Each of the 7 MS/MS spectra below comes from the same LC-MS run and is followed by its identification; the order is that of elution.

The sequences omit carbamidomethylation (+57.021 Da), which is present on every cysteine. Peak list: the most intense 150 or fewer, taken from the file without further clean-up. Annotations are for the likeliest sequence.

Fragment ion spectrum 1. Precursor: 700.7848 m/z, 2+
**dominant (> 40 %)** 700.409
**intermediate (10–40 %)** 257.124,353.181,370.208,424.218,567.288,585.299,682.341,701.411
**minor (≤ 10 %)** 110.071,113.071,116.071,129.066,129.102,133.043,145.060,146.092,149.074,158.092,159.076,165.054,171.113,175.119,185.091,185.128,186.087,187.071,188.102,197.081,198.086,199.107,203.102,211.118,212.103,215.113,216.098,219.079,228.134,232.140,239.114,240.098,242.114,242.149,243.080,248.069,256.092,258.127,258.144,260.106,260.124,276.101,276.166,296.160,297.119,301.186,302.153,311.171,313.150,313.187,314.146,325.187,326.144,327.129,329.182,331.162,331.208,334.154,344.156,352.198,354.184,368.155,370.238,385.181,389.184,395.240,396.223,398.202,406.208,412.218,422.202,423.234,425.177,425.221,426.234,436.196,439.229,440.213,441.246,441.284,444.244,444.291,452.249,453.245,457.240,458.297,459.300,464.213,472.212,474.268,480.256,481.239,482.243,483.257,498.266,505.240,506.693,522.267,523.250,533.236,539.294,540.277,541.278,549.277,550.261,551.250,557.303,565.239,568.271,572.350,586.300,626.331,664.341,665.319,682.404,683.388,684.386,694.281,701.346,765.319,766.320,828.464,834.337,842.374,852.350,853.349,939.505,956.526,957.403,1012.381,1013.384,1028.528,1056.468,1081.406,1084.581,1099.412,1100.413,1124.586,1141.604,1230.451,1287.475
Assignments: y1 at 175.119, y2 at 276.166, y3 at 436.196, y4 at 565.239, y5 at 694.281, y6 at 765.319, y7 at 852.350, y8 at 1012.381, y8^2 at 506.693, y9 at 1099.412, y10 at 1230.451, y11 at 1287.475, b2 at 171.113, b3 at 302.153, b4 at 389.184, y1-NH3 at 158.092, y7-H2O at 834.337, y9-H2O at 1081.406, Imm-C(cam) at 133.043, y6 isotope at 766.320, y7 isotope at 853.349, y8 isotope at 1013.384, y9 isotope at 1100.413
Hits:
1. LGMSCSAEECTR - high
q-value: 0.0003
Organism: Brassica napus

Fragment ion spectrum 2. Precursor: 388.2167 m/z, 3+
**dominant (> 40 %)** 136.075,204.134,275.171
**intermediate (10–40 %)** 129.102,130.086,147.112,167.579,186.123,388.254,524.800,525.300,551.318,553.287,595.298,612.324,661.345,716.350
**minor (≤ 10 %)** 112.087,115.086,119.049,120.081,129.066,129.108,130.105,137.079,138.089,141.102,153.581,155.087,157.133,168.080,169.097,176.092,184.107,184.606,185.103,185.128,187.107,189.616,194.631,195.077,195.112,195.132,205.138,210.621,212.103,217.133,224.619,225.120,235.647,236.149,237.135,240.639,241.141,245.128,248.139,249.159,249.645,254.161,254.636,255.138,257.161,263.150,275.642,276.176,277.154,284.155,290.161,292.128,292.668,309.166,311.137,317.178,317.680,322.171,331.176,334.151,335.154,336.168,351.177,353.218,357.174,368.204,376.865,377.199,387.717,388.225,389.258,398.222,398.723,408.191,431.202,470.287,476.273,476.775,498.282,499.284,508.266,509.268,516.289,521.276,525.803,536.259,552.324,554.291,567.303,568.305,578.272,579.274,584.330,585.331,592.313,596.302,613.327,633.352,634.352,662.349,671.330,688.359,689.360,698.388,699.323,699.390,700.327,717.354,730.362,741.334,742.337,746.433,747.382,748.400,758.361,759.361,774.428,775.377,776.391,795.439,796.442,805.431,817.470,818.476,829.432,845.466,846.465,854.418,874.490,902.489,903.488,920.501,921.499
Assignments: y1 at 147.112, y2 at 204.134, y3 at 275.171, y3^2 at 138.089, y4^2 at 194.631, y5 at 551.318, y6 at 698.388, y7 at 795.439, y7^2 at 398.222, y8^2 at 476.273, y9^2 at 524.800, b2 at 212.103, b3 at 368.204, b3^2 at 184.606, b5 at 612.324, y1-H2O at 129.102, y1-NH3 at 130.086, y2-H2O at 186.123, y2-NH3 at 187.107, y3-H2O at 257.161, y9-NH3^2 at 516.289, b2-NH3 at 195.077, b3-NH3 at 351.177, b3-NH3^2 at 176.092, b4-NH3^2 at 224.619, b5-NH3 at 595.298, b6-NH3 at 758.361, a2 at 184.107, a5 at 584.330, int. AG at 129.066, int. LA-CO at 157.133, int. LA at 185.128, int. PF-CO at 217.133, int. PF at 245.128, int. YL-CO at 249.159, int. PR at 254.161, int. YL at 277.154, int. FY at 311.137, int. PFY at 408.191, int. PRPF at 498.282, int. PFYL at 521.276, int. PFYLA at 592.313, int. PRPFY at 661.345, int. PRPFYL at 774.428, Imm-R-NH3 at 112.087, Imm-F at 120.081, Imm-Y at 136.075, y1-H2O isotope at 130.105, Imm-Y isotope at 137.079, y4^2 isotope at 195.132, y2 isotope at 205.138, b4-NH3^2 isotope at 225.120, y3 isotope at 276.176, y7^2 isotope at 398.723, y8^2 isotope at 476.775, int. PRPF isotope at 499.284, y9^2 isotope at 525.300, y9^2 2nd isotope at 525.803, y5 isotope at 552.324, a5 isotope at 585.331, b5-NH3 isotope at 596.302, b5 isotope at 613.327, int. PRPFY isotope at 662.349, y6 isotope at 699.390, b6-NH3 isotope at 759.361, y7 isotope at 796.442
Hits:
1. NPRPFYLAGK - very high
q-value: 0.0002

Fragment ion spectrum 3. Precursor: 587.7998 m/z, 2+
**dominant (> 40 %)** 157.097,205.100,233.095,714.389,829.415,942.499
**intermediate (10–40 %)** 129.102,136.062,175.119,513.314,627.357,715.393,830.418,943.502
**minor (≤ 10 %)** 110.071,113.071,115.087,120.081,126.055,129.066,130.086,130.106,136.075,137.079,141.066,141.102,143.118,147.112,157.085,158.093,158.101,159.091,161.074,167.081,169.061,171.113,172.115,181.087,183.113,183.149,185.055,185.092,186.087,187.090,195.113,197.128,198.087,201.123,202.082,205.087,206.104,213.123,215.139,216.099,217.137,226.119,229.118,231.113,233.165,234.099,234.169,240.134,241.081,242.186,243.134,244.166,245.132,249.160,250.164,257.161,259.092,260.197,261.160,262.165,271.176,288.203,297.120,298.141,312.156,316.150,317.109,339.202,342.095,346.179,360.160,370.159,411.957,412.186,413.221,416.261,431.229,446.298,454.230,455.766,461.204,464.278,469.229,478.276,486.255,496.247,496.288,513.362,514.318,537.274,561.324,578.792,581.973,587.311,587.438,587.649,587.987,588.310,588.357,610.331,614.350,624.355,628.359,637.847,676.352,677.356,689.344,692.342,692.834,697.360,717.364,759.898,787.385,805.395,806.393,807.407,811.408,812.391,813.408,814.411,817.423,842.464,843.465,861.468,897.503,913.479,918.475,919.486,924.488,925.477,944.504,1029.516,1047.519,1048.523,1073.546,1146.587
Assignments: y1 at 175.119, y2 at 288.203, y3 at 416.261, y4 at 513.314, y5 at 627.357, y6 at 714.389, y7 at 829.415, y8 at 942.499, y9 at 1073.546, y9^2 at 537.274, b2 at 233.095, b3 at 346.179, b4 at 461.204, y1-NH3 at 158.093, y2-NH3 at 271.176, y4-NH3 at 496.288, y5-NH3 at 610.331, y6-NH3 at 697.360, y7-H2O at 811.408, y7-NH3 at 812.391, y8-H2O at 924.488, y8-NH3 at 925.477, a2 at 205.100, precursor-H2O^2 at 578.792, int. LD-CO at 201.123, int. SN at 202.082, int. ML-CO at 217.137, int. PQ at 226.119, int. LD at 229.118, int. ML at 245.132, int. LDS-H2O at 298.141, int. LDS at 316.150, int. DSN at 317.109, int. PQL at 339.202, int. MLD at 360.160, a2 isotope at 206.104, b2 isotope at 234.099, y4 isotope at 514.318, y5 isotope at 628.359, y6 isotope at 715.393, y7 isotope at 830.418, y8 isotope at 943.502, y8 2nd isotope at 944.504
Hits:
1. TMLDSNPQLR - very high
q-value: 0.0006

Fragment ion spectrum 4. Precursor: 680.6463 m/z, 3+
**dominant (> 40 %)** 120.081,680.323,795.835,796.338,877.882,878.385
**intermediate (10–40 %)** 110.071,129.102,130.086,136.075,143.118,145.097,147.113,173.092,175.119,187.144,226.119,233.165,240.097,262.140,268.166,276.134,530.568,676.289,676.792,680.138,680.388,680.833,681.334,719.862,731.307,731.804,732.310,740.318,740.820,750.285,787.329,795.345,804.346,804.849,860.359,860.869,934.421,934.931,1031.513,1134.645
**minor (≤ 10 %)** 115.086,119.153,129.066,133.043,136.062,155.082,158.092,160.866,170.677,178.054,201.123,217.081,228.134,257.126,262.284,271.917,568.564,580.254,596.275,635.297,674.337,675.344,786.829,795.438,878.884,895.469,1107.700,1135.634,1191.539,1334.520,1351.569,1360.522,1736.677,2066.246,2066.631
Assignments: y1 at 147.113, y2 at 262.140, y5 at 675.344, y8 at 1031.513, y9 at 1191.539, y9^2 at 596.275, y10 at 1351.569, y10^2 at 676.289, y11^2 at 740.318, y12^2 at 804.346, y13^2 at 877.882, y14^2 at 934.421, b2 at 173.092, y1-H2O at 129.102, y1-NH3 at 130.086, y11-H2O^2 at 731.307, y11-NH3^2 at 731.804, y12-H2O^2 at 795.345, y12-NH3^2 at 795.835, b2-H2O at 155.082, b3-H2O at 268.166, a2 at 145.097, int. QQ at 257.126, int. FQ at 276.134, Imm-F at 120.081, Imm-C(cam) at 133.043, y10^2 isotope at 676.792, y11-NH3^2 isotope at 732.310, y11^2 isotope at 740.820, y12-NH3^2 isotope at 796.338, y12^2 isotope at 804.849, y13^2 isotope at 878.385, y13^2 2nd isotope at 878.884, y14^2 isotope at 934.931
Hits:
1. ATLFQQCCNELRQEDK - very high
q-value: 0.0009

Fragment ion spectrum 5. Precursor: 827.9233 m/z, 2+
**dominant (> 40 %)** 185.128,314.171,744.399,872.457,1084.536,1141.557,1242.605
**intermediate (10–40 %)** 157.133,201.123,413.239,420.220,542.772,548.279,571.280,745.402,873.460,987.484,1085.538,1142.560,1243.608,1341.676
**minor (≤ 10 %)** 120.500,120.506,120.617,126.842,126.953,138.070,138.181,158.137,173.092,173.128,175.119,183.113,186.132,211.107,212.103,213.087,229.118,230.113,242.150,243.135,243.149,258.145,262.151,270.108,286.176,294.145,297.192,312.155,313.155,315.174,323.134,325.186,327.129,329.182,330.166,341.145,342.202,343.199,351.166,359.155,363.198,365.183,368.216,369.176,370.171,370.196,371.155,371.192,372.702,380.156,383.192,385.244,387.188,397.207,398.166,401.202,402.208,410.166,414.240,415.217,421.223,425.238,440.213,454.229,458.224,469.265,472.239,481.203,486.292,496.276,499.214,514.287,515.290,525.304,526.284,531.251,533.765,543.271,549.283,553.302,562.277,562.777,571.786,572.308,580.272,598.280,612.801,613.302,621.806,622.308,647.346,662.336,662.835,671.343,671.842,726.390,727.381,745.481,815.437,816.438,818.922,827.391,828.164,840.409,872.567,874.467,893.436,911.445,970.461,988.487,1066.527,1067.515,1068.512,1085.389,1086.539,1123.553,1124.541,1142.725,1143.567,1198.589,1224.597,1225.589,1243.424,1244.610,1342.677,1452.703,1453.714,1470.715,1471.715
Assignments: y1 at 175.119, y2 at 262.151, y3 at 363.198, y4 at 420.220, y5 at 548.279, y6 at 647.346, y7 at 744.399, y8 at 815.437, y9 at 872.457, y10 at 987.484, y11 at 1084.536, y11^2 at 542.772, y12 at 1141.557, y12^2 at 571.280, y13 at 1242.605, y13^2 at 621.806, y14 at 1341.676, y14^2 at 671.343, y15 at 1470.715, b2 at 185.128, b3 at 314.171, b4 at 413.239, b5 at 514.287, b9 at 840.409, b10 at 911.445, y4-H2O at 402.208, y5-NH3 at 531.251, y7-H2O at 726.390, y10-NH3 at 970.461, y11-H2O at 1066.527, y11-NH3 at 1067.515, y11-H2O^2 at 533.765, y12-H2O at 1123.553, y12-NH3 at 1124.541, y12-H2O^2 at 562.277, y13-H2O at 1224.597, y13-H2O^2 at 612.801, y14-H2O^2 at 662.336, y15-H2O at 1452.703, b5-H2O at 496.276, b6-H2O at 553.302, b10-H2O at 893.436, a2 at 157.133, a3 at 286.176, a4 at 385.244, a5 at 486.292, precursor-H2O^2 at 818.922, int. VT-CO at 173.128, int. VT-H2O at 183.113, int. VT at 201.123, int. EV-H2O at 211.107, int. PD at 213.087, int. EV at 229.118, int. IE at 243.135, int. VTG at 258.145, int. GPD at 270.108, int. EVT-H2O at 312.155, int. PVQ at 325.186, int. GPDG at 327.129, int. EVT at 330.166, int. PDGA at 341.145, int. IEV at 342.202, int. TGPD at 371.155, int. EVTG at 387.188, a2 isotope at 158.137, b2 isotope at 186.132, int. EVT-H2O isotope at 313.155, b3 isotope at 315.174, b4 isotope at 414.240, y4 isotope at 421.223, b5 isotope at 515.290, y11^2 isotope at 543.271, y5 isotope at 549.283, y12-H2O^2 isotope at 562.777, y12^2 isotope at 571.786, y13-H2O^2 isotope at 613.302, y13^2 isotope at 622.308, y14-H2O^2 isotope at 662.835, y14^2 isotope at 671.842, y7 isotope at 745.402, y8 isotope at 816.438, y9 isotope at 873.460, y9 2nd isotope at 874.467, y10 isotope at 988.487, y11-NH3 isotope at 1068.512, y11 isotope at 1085.538, y11 2nd isotope at 1086.539, y12 isotope at 1142.560, y12 2nd isotope at 1143.567, y13 isotope at 1243.608, y13 2nd isotope at 1244.610, y14 isotope at 1342.677, y15-H2O isotope at 1453.714, y15 isotope at 1471.715
Hits:
1. AIEVTGPDGAPVQGTSR - very high
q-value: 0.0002

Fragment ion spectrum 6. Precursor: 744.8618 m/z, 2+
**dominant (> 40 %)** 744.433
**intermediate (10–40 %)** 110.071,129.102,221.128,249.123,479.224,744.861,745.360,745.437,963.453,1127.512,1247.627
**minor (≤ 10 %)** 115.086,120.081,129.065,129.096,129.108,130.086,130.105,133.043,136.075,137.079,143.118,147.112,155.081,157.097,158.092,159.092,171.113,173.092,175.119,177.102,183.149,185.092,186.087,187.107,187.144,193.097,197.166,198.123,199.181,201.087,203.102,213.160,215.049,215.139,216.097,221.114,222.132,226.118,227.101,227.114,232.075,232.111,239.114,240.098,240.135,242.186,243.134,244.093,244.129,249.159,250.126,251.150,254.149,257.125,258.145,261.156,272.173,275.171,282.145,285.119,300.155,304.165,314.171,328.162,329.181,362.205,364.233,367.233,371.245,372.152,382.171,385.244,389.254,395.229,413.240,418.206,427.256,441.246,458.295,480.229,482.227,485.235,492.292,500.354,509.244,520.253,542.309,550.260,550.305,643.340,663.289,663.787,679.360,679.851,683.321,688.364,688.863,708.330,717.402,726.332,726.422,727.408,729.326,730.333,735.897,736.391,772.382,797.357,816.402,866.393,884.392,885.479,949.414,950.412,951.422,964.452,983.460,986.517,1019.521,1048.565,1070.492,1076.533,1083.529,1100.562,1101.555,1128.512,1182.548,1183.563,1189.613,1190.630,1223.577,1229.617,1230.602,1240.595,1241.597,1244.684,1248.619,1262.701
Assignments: y1 at 147.112, y2 at 261.156, y4 at 520.253, y5 at 683.321, y6 at 797.357, y7 at 884.392, y8 at 983.460, y9 at 1070.492, y10 at 1127.512, y11 at 1240.595, b2 at 249.123, b3 at 362.205, y1-H2O at 129.102, y1-NH3 at 130.086, y2-NH3 at 244.129, y11-NH3 at 1223.577, a2 at 221.128, precursor^2 at 744.861, int. LGS-H2O at 240.135, int. LGS at 258.145, Imm-F at 120.081, Imm-C(cam) at 133.043, Imm-Y at 136.075, y1-H2O isotope at 130.105, Imm-Y isotope at 137.079, a2 isotope at 222.132, b2 isotope at 250.126, precursor^2 isotope at 745.360, y10 isotope at 1128.512, y11 isotope at 1241.597
Hits:
1. TFLGSVSNYCVNK - very high
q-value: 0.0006

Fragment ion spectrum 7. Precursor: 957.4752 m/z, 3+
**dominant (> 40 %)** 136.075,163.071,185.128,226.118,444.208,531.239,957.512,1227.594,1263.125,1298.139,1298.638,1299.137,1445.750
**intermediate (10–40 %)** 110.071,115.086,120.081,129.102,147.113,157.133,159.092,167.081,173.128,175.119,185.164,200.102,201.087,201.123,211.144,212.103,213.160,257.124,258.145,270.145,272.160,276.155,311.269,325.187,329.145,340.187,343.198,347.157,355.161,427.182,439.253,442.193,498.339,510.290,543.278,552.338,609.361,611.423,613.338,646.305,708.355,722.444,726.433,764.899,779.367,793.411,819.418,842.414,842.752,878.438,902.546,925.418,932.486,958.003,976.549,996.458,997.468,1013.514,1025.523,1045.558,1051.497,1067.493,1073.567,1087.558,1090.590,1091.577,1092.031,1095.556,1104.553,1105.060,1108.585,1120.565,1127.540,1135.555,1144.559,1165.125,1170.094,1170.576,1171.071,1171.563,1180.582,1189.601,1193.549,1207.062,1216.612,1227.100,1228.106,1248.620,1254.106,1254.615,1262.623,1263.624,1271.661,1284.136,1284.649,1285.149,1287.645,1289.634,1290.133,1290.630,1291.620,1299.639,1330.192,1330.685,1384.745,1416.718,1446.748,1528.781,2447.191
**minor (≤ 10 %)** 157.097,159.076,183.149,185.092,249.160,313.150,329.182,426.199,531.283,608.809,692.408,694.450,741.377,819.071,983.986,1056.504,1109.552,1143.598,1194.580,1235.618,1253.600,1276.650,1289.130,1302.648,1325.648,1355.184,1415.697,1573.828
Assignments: y2 at 163.071, y3 at 276.155, y23^2 at 1170.576, b2 at 185.128, b3 at 272.160, b4 at 343.198, b6 at 531.283, b7 at 646.305, b11 at 1087.558, b12 at 1216.612, b12^2 at 608.809, b13 at 1287.645, b14 at 1415.697, b14^2 at 708.355, b15 at 1528.781, b15^2 at 764.899, b16^2 at 793.411, b20^2 at 1025.523, b22^2 at 1104.553, b23^2 at 1170.094, b24^2 at 1227.100, b25^2 at 1262.623, b26^2 at 1298.139, y3-H2O at 258.145, y4-H2O at 329.182, b4-H2O at 325.187, b8-H2O at 741.377, b22-H2O^2 at 1095.556, b25-H2O^2 at 1253.600, b26-H2O^2 at 1289.130, b26-NH3^2 at 1289.634, a2 at 157.133, int. NAA at 257.124, int. EAQ at 329.145, int. SAST at 347.157, Imm-H at 110.071, b22^2 isotope at 1105.060, y23^2 isotope at 1171.071, y23^2 2nd isotope at 1171.563, b24^2 isotope at 1227.594, b24^2 2nd isotope at 1228.106, b25-H2O^2 isotope at 1254.106, b25-H2O^2 2nd isotope at 1254.615, b25^2 isotope at 1263.125, b25^2 2nd isotope at 1263.624, b26-NH3^2 isotope at 1290.133, b26-NH3^2 2nd isotope at 1290.630, b26^2 isotope at 1298.638, b26^2 2nd isotope at 1299.137, b26^2 3rd isotope at 1299.639
Hits:
1. LASASTDLEKAEAQIGVEVHSAMNAALSG - very high
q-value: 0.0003

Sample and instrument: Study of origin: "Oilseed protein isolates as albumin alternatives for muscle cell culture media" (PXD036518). Recorded for this sample: organism: Brassica napus; material: rapeseed protein isolate; extract: alkaline extraction, acid precipitation, soluble at pH 7.2, ultrafiltration 3 kDa. Protease for the digest: trypsin. For these measurements the instrument was Orbitrap Exploris 480 and fragmentation was done by HCD.